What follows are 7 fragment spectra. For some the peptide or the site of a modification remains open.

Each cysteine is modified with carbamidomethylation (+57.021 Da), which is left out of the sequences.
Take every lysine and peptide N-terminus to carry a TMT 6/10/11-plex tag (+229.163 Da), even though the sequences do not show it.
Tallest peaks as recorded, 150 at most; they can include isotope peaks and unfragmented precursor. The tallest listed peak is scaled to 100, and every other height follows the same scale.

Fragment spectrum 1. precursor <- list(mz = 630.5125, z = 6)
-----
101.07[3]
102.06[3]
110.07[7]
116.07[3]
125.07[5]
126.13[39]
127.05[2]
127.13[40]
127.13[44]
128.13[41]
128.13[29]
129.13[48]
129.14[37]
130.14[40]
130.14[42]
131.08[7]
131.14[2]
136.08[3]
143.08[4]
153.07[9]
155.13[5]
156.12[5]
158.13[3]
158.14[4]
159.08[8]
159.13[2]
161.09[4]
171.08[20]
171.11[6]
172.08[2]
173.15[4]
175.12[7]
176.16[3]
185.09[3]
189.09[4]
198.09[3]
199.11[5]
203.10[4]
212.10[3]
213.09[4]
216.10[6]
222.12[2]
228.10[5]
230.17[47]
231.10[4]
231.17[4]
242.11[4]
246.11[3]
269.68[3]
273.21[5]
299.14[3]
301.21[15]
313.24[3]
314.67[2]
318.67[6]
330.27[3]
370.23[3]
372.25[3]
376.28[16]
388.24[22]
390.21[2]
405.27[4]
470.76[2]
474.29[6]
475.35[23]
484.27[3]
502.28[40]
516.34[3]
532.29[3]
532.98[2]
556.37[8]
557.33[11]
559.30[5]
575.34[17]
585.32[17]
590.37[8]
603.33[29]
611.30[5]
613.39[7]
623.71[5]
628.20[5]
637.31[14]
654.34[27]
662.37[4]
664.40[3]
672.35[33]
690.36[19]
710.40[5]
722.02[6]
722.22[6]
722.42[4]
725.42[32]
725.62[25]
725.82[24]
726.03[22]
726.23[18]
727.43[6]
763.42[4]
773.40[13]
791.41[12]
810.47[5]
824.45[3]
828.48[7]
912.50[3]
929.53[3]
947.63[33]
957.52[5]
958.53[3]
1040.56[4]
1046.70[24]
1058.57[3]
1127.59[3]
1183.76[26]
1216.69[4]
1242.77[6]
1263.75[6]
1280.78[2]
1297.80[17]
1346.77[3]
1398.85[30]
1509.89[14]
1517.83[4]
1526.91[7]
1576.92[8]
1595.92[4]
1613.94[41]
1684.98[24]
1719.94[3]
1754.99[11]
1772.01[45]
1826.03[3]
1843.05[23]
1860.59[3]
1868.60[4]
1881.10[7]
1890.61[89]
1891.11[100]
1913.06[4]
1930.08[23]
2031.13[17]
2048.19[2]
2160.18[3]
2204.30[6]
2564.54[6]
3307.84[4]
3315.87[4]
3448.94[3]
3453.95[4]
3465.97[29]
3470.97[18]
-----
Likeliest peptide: ASNTSTPTKGNTETSASASQTNHVKDVK [high, 99%]
Calculated monoisotopic mass: 3777.0316 Da | Matched intensity: 64% | From protein: Cyclin-dependent kinase 13 (CDK13, Q14004) | Neutral mass: 3777.031 Da | Residues the ladder does not order: P7-K9, G10-N11
Matched peaks: 129.13 is tag reporter, 230.17 is intact tag, 1772.01 is y12, 127.13 is tag reporter, 130.14 is tag reporter, 1613.94 is y10, 128.13 is tag reporter, 127.13 is tag reporter, 502.28 is b3, 130.14 is tag reporter, 126.13 is tag reporter, 129.14 is tag reporter, 672.35 is b5-H2O, 947.63 is y4, 1398.85 is y8, 128.13 is tag reporter, 603.33 is b4, 1183.76 is y6, 1046.70 is y5, 1684.98 is y11, 1930.08 is y14, 475.35 is y2, 1843.05 is y13, 388.24 is b2, 171.08 is int. TS-H2O, 690.36 is b5, 585.32 is b4-H2O, 1297.80 is y7, 575.34 is a4, 2031.13 is y15, 376.28 is y1, 301.21 is b1, 1509.89 is y9-NH3, 773.40 is b6-H2O, 791.41 is b6, 1754.99 is y12-NH3, 159.08 is int. SA, 590.37 is y3, 556.37 is int. PTK, 110.07 is Imm-H, 828.48 is int. PTKGNT, 613.39 is int. PTKG, 1526.91 is y9, 131.08 is int. SA-CO, 171.11 is int. TP-CO, 216.10 is int. NT, 727.43 is int. PTKGN, 474.29 is a3, 273.21 is a1, 228.10 is int. SAS-H2O, 199.11 is int. TP, 231.10 is int. TE, 763.42 is a6, 231.17 is intact tag M+1, 1595.92 is y10-H2O, 1517.83 is b11, 1913.06 is y14-NH3, 203.10 is int. TE-CO, 189.09 is int. TS, 213.09 is int. TE-H2O, 161.09 is int. TS-CO, 662.37 is a5, 1346.77 is b9, 2160.18 is y16, 246.11 is int. SAS, 198.09 is int. NT-H2O, 101.07 is Imm-Q, 370.23 is b2-H2O, 102.06 is Imm-E, 516.34 is int. TKG, 1826.03 is y13-NH3, 484.27 is b3-H2O, 172.08 is int. TS-H2O M+1, 131.14 is tag reporter, 1280.78 is y7-NH3

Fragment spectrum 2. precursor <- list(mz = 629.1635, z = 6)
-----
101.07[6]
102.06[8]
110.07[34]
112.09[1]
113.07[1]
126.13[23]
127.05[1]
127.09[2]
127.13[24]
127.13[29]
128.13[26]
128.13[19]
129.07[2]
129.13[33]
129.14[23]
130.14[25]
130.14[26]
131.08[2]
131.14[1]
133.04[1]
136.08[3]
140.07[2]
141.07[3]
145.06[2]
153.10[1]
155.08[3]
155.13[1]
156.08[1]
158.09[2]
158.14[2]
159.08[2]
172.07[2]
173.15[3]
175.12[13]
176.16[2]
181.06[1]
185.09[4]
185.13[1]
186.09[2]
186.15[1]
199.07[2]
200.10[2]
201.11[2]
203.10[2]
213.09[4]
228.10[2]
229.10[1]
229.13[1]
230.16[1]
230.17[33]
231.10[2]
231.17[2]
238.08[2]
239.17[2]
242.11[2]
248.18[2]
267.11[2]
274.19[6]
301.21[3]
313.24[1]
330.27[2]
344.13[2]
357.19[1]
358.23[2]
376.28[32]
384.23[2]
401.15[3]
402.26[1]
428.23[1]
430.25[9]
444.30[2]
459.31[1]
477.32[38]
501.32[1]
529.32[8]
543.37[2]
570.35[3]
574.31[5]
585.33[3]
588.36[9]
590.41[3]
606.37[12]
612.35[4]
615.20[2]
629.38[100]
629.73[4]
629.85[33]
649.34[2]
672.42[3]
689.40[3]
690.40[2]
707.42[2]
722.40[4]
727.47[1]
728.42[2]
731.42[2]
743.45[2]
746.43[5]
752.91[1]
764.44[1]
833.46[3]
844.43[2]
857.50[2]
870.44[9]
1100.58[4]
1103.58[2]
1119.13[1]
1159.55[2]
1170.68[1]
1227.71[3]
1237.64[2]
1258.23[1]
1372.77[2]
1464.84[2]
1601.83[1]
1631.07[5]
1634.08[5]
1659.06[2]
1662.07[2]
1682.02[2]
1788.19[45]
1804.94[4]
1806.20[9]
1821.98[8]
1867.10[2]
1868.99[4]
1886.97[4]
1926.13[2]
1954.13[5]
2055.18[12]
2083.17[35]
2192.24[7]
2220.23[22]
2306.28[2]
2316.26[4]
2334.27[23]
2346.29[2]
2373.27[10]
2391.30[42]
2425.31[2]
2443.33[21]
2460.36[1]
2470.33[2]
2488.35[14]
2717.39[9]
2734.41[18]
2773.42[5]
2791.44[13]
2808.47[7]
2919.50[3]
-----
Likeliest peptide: AEVPEDKPKANSEHNGPMDGQSGTETK [high, 99%]
Calculated monoisotopic mass: 3768.9400 Da | Matched intensity: 65% | From protein: Heat shock 70 kDa protein 4L (HSPA4L, O95757) | Neutral mass: 3768.937 Da | Residues the ladder does not order: P4-D6, P8-K9, A10-N11, M18-D19
Matched peaks: 2391.30 is b16, 477.32 is y2, 2083.17 is b13, 110.07 is Imm-H, 129.13 is tag reporter, 230.17 is intact tag, 376.28 is y1, 127.13 is tag reporter, 128.13 is tag reporter, 130.14 is tag reporter, 130.14 is tag reporter, 127.13 is tag reporter, 126.13 is tag reporter, 129.14 is tag reporter, 2334.27 is b15, 2220.23 is b14, 128.13 is tag reporter, 2734.41 is b19, 2488.35 is b17, 2791.44 is b20, 606.37 is y3, 2055.18 is a13, 2373.27 is b16-H2O, 870.44 is b6, 430.25 is b2, 588.36 is y3-H2O, 2717.39 is b19-NH3, 102.06 is Imm-E, 529.32 is b3, 2192.24 is a14, 101.07 is Imm-Q, 746.43 is y5-H2O, 1954.13 is b12, 2773.42 is b20-H2O, 2316.26 is b15-H2O, 213.09 is int. TE-H2O, 141.07 is int. GT-H2O, 689.40 is y4-H2O, 1227.71 is b7, 833.46 is y6-H2O, 570.35 is int. DKP, 301.21 is b1, 2919.50 is b21, 401.15 is int. GPMD, 155.08 is int. GP, 158.09 is int. AN-CO, 203.10 is int. TE-CO, 231.17 is intact tag M+1, 239.17 is y2++, 2306.28 is a15, 707.42 is y4, 2470.33 is b17-H2O, 201.11 is int. PM-CO, 267.11 is int. EH, 1926.13 is a12, 344.13 is int. PMD, 231.10 is int. TE, 690.40 is y4-H2O M+1, 145.06 is int. SG, 186.09 is int. AN, 1867.10 is b11, 159.08 is int. GT, 1682.02 is b9, 127.09 is int. GP-CO, 172.07 is int. NG, 131.08 is int. GT-CO, 402.26 is a2, 127.05 is int. SG-H2O, 459.31 is y2-H2O, 131.14 is tag reporter, 764.44 is y5, 501.32 is a3, 2460.36 is a17, 230.16 is y2-H2O++, 229.10 is int. PM

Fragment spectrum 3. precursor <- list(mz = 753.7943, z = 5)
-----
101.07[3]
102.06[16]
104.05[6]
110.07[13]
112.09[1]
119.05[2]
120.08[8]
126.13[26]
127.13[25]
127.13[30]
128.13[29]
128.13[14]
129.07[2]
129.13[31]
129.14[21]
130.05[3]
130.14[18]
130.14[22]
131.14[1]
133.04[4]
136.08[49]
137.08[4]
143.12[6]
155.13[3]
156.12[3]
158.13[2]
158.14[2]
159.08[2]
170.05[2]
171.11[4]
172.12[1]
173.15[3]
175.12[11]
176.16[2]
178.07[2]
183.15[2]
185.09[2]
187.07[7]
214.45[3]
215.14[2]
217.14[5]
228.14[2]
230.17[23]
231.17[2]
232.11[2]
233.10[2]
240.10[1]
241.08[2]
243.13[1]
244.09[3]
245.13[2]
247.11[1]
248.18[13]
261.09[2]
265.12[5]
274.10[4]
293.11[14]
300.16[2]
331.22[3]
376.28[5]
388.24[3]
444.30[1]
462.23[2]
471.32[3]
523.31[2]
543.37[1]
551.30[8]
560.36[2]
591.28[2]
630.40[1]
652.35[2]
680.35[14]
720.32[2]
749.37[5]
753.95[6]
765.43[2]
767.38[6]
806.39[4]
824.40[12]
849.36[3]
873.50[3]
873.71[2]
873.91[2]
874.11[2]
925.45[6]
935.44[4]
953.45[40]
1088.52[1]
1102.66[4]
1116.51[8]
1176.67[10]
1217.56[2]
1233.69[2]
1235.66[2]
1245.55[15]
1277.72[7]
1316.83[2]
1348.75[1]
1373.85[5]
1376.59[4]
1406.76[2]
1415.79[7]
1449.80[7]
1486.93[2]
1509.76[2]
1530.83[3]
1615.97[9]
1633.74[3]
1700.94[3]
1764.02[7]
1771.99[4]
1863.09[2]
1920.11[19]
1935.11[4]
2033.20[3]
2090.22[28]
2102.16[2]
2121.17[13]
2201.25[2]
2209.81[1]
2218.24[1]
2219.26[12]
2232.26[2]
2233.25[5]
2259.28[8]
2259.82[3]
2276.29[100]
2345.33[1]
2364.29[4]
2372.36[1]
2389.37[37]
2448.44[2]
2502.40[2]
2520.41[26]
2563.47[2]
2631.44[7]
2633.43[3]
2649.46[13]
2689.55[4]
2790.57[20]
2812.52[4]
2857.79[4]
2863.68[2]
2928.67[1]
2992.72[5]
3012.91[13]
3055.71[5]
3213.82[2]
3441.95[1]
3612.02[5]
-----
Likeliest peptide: TGYESGEYEMLGEGLGVKETPQQKYQR [high, 99%]
Calculated monoisotopic mass: 3763.9336 Da | Matched intensity: 75% | From protein: Dynactin subunit 2 (DCTN2, Q13561) | Neutral mass: 3763.935 Da | Residues the ladder does not order: P21-Q26
Matched peaks: 2276.29 is y16, 136.08 is Imm-Y, 953.45 is b7, 2389.37 is y17, 129.13 is tag reporter, 127.13 is tag reporter, 128.13 is tag reporter, 2090.22 is y14, 126.13 is tag reporter, 2520.41 is y18, 127.13 is tag reporter, 230.17 is intact tag, 130.14 is tag reporter, 129.14 is tag reporter, 1920.11 is y12, 130.14 is tag reporter, 102.06 is Imm-E, 1245.55 is b9, 293.11 is int. YE, 680.35 is b4, 128.13 is tag reporter, 2649.46 is y19, 2219.26 is y15, 824.40 is b6, 175.12 is y1, 1176.67 is y7, 2259.28 is y16-NH3, 1116.51 is b8, 551.30 is b3, 1764.02 is y10, 1277.72 is y8, 187.07 is int. GE, 2631.44 is y19-H2O, 767.38 is b5, 104.05 is Imm-M, 925.45 is a7, 143.12 is int. LG-CO, 265.12 is int. YE-CO, 217.14 is int. ML-CO, 749.37 is b5-H2O, 2812.52 is y20, 806.39 is b6-H2O, 137.08 is Imm-Y M+1, 274.10 is int. ESG, 1376.59 is b10, 171.11 is int. LG, 935.44 is b7-H2O, 2033.20 is y13, 244.09 is int. GEG, 388.24 is b2, 101.07 is Imm-Q, 873.50 is y10-H2O++, 331.22 is b1, 1863.09 is y11, 1217.56 is a9, 1406.76 is y9, 523.31 is a3, 261.09 is int. EM, 2502.40 is y18-H2O, 652.35 is a4, 159.08 is int. GE-CO, 233.10 is int. EM-CO, 231.17 is intact tag M+1, 228.14 is int. GLG, 2201.25 is y15-H2O, 300.16 is int. LGE, 245.13 is int. ML, 2372.36 is y17-NH3, 131.14 is tag reporter, 1088.52 is a8, 112.09 is Imm-R-NH3, 172.12 is int. LG M+1

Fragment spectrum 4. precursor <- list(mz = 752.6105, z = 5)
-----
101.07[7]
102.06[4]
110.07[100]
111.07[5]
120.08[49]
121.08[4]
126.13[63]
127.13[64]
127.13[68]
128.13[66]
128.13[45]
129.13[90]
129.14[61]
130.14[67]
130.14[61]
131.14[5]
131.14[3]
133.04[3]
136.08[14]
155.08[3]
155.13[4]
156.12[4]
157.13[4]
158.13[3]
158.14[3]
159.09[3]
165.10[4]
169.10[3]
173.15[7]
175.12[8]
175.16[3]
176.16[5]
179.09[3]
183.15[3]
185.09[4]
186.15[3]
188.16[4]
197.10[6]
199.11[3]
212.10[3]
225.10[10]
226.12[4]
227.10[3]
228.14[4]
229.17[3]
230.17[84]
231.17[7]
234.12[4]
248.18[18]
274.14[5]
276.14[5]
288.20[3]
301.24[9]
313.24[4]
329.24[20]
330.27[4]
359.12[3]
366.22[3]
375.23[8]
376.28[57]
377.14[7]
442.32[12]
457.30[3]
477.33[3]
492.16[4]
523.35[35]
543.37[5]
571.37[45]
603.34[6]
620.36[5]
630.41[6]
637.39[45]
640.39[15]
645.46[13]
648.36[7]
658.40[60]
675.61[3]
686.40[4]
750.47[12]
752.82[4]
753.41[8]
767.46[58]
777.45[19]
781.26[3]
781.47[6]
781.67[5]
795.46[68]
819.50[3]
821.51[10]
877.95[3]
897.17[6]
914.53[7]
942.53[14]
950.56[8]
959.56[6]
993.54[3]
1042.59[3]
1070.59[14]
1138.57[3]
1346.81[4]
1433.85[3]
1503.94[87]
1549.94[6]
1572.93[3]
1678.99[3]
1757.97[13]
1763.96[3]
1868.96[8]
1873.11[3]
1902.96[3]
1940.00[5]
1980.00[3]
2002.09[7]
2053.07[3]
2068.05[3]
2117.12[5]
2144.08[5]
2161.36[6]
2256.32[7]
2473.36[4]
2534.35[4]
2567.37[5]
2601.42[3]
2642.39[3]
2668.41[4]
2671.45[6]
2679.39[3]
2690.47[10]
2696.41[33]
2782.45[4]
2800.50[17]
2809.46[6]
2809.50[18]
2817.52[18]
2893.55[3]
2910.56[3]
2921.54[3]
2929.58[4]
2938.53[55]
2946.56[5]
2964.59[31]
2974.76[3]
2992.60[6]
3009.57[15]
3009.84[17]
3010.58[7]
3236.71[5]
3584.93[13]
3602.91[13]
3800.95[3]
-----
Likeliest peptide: VLESHFQSQKDCYEKEIEALNFK [high, 99%]
Calculated monoisotopic mass: 3758.0161 Da | Matched intensity: 78% | From protein: Unconventional myosin-Vc (MYO5C, Q9NQX4) | Neutral mass: 3758.016 Da | Residues the ladder does not order: S8-K10, C12-Y13
Matched peaks: 110.07 is Imm-H, 129.13 is tag reporter, 230.17 is intact tag, 795.46 is b5, 127.13 is tag reporter, 130.14 is tag reporter, 128.13 is tag reporter, 127.13 is tag reporter, 126.13 is tag reporter, 130.14 is tag reporter, 129.14 is tag reporter, 658.40 is b4, 767.46 is a5, 376.28 is y1, 2938.53 is b18, 120.08 is Imm-F, 571.37 is b3, 128.13 is tag reporter, 637.39 is y3, 523.35 is y2, 2696.41 is b16, 2964.59 is y18, 329.24 is b1, 777.45 is b5-H2O, 2817.52 is y17, 2809.50 is b17, 2800.50 is y17-NH3, 3009.57 is b19, 640.39 is b4-H2O, 942.53 is b6, 1070.59 is b7, 136.08 is Imm-Y, 1757.97 is b11, 442.32 is b2, 750.47 is y4, 225.10 is int. SH, 821.51 is y5, 301.24 is a1, 950.56 is y6, 101.07 is Imm-Q, 2002.09 is y12, 231.17 is intact tag M+1, 914.53 is a6, 3010.58 is b19 M+1, 630.41 is a4, 2671.45 is y16-H2O, 897.17 is y16+++, 1549.94 is y9, 197.10 is int. SH-CO, 111.07 is Imm-H M+1, 543.37 is a3, 2946.56 is y18-H2O, 2567.37 is b15, 2117.12 is y13, 3236.71 is b21, 620.36 is y3-NH3, 276.14 is int. FQ, 131.14 is tag reporter, 102.06 is Imm-E, 228.14 is int. LN, 2668.41 is a16, 121.08 is Imm-F M+1, 2679.39 is b16-NH3, 133.04 is Imm-C(cam), 1678.99 is y10, 1042.59 is a7, 2910.56 is a18, 131.14 is tag reporter

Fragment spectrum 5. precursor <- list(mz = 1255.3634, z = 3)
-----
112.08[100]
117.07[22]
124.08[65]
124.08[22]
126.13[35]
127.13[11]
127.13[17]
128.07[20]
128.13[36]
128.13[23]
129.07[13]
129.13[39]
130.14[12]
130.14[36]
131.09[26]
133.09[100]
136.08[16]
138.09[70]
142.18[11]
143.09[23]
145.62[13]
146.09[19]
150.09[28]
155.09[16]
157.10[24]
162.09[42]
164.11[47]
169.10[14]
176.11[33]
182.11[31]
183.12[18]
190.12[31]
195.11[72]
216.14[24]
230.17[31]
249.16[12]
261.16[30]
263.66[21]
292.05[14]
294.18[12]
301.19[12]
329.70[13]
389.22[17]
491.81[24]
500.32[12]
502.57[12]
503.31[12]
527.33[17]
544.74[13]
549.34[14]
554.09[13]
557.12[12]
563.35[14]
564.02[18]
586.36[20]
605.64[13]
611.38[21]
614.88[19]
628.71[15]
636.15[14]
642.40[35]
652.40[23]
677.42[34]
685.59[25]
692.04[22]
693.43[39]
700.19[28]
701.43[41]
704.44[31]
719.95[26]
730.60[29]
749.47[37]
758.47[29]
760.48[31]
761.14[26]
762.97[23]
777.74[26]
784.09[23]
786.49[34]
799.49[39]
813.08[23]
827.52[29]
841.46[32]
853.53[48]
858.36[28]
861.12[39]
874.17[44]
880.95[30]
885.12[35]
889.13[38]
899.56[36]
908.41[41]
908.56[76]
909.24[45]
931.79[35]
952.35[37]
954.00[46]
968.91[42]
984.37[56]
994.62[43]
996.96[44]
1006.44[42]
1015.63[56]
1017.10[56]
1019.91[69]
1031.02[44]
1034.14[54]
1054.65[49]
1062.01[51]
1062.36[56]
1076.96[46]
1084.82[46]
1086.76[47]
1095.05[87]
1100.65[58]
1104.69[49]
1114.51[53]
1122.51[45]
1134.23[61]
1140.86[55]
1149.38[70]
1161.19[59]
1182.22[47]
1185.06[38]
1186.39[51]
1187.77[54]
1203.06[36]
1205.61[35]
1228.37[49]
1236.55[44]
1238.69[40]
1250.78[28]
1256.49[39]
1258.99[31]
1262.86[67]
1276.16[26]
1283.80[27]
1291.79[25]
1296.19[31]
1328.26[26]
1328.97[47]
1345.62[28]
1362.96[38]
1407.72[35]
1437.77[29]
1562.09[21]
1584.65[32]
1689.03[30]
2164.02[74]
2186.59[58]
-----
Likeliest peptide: unassigned
Neutral mass: 3763.068 Da

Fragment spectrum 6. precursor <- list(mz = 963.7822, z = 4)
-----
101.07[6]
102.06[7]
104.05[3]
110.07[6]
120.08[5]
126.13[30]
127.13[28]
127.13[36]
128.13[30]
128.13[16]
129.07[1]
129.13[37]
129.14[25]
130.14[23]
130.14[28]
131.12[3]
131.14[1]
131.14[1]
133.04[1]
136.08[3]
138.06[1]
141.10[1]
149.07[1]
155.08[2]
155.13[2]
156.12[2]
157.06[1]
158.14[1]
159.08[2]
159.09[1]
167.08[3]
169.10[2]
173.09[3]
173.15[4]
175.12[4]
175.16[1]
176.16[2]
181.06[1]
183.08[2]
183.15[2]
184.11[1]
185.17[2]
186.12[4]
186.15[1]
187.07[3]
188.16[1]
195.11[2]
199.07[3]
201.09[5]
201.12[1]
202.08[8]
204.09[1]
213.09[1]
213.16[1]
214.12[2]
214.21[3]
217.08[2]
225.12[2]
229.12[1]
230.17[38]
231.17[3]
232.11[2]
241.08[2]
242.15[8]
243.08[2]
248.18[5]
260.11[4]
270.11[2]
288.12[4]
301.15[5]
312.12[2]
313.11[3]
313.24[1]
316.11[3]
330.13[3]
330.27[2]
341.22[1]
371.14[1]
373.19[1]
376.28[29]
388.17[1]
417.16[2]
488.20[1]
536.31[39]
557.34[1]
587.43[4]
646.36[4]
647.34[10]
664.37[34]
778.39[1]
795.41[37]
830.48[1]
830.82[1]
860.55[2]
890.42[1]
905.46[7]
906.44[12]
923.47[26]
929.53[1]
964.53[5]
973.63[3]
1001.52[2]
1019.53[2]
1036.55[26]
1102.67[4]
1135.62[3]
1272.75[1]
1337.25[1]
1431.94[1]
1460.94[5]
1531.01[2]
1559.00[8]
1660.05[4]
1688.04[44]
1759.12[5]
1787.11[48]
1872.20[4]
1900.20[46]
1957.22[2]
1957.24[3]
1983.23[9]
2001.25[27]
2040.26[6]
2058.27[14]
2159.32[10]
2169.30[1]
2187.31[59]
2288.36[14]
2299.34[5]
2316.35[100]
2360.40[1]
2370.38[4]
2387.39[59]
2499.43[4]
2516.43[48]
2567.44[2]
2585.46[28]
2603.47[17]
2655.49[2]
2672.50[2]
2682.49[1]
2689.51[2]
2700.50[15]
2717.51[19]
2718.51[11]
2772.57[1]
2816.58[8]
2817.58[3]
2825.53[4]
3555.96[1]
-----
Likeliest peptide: KCLLEKVEVITGEEAESNVLQMQCK [high, 99%]
Calculated monoisotopic mass: 3851.1018 Da | Matched intensity: 90% | From protein: Ran-binding protein 3 (RANBP3, Q9H6Z4) | Neutral mass: 3851.100 Da | Residues the ladder does not order: C2-L3, K6-V7
Matched peaks: 2316.35 is b14, 2187.31 is b13, 2387.39 is b15, 2516.43 is b16, 1787.11 is b9, 1900.20 is b10, 1688.04 is b8, 536.31 is y2, 230.17 is intact tag, 129.13 is tag reporter, 795.41 is y4, 127.13 is tag reporter, 664.37 is y3, 128.13 is tag reporter, 126.13 is tag reporter, 376.28 is y1, 130.14 is tag reporter, 127.13 is tag reporter, 2585.46 is b17-H2O, 2001.25 is b11, 1036.55 is y6, 923.47 is y5, 129.14 is tag reporter, 130.14 is tag reporter, 2717.51 is b18, 2603.47 is b17, 128.13 is tag reporter, 2700.50 is b18-NH3, 2288.36 is a14, 2058.27 is b12, 906.44 is y5-NH3, 2718.51 is b18 M+1, 2159.32 is a13, 647.34 is y3-NH3, 1983.23 is b11-H2O, 2816.58 is b19, 242.15 is int. LQ, 202.08 is int. SN, 1559.00 is b7, 102.06 is Imm-E, 2040.26 is b12-H2O, 101.07 is Imm-Q, 301.15 is int. SNV, 1759.12 is a9, 201.09 is int. EA, 2299.34 is b14-NH3, 2370.38 is b15-NH3, 646.36 is y3-H2O, 1102.67 is b5, 288.12 is int. TGE, 2499.43 is b16-NH3, 587.43 is b1, 186.12 is int. NV-CO, 1872.20 is a10, 1660.05 is a8, 260.11 is int. QM, 199.07 is int. ES-H2O, 231.17 is intact tag M+1, 973.63 is b4, 2817.58 is b19 M+1, 187.07 is int. GE, 104.05 is Imm-M, 316.11 is int. GEE, 173.09 is int. EA-CO, 1135.62 is y7, 214.12 is int. NV, 217.08 is int. ES, 860.55 is b3, 417.16 is int. TGEE, 270.11 is int. TGE-H2O, 1531.01 is a7, 159.08 is int. TG, 183.08 is int. EA-H2O, 185.17 is int. VI-CO, 232.11 is int. QM-CO, 1019.53 is y6-NH3, 2689.51 is a18, 2169.30 is b13-H2O, 131.14 is tag reporter, 131.14 is tag reporter, 341.22 is int. VLQ, 213.16 is int. VI, 373.19 is int. LQM, 133.04 is Imm-C(cam), 388.17 is int. QMQ, 229.12 is int. VE, 201.12 is int. VE-CO, 778.39 is y4-NH3

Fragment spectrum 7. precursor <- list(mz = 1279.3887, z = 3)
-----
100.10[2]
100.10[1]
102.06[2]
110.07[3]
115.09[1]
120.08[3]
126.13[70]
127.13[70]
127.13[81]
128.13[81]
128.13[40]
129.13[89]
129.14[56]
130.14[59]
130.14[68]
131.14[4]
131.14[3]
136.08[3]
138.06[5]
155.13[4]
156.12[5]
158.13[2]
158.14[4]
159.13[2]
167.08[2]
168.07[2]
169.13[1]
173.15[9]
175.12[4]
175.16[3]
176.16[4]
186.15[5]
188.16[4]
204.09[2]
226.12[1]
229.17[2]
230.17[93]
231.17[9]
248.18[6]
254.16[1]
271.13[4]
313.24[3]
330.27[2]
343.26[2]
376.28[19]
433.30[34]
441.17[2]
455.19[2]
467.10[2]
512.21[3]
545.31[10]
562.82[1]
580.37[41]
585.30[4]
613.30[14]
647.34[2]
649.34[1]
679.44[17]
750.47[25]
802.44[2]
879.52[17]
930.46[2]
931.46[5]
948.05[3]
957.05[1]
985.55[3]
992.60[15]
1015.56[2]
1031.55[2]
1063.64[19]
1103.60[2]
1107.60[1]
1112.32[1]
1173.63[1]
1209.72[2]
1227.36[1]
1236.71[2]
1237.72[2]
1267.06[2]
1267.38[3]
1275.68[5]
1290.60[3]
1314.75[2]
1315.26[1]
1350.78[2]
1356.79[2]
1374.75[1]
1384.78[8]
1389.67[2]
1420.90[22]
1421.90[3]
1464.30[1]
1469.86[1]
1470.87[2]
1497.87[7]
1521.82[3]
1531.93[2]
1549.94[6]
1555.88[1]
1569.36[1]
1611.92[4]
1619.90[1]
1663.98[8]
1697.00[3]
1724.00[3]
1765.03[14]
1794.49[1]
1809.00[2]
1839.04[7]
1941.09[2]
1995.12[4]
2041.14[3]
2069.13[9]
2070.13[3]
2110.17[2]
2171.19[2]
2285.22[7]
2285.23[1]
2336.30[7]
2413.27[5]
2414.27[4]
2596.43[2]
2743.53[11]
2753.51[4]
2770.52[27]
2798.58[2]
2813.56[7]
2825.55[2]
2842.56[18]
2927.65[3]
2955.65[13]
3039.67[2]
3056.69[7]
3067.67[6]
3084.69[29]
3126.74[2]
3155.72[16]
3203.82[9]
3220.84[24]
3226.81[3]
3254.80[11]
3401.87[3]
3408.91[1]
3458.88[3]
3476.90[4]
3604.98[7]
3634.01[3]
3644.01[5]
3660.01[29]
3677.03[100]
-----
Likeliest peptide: no peptide assigned
Neutral mass: 3835.144 Da

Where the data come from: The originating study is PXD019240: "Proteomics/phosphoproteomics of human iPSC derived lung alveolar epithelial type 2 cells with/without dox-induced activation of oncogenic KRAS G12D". This one is from Homo sapiens. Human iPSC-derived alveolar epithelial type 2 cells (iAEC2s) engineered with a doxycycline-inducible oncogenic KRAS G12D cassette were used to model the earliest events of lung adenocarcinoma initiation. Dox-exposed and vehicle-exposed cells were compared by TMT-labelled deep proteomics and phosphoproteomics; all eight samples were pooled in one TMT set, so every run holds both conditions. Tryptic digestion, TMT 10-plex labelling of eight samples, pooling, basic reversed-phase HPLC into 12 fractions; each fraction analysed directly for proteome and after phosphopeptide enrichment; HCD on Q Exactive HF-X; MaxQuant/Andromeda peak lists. The digesting enzyme was trypsin. Which instrument? Q Exactive HF-X. Fragment peaks have been charge-reduced to 1+ wherever their charge could be determined.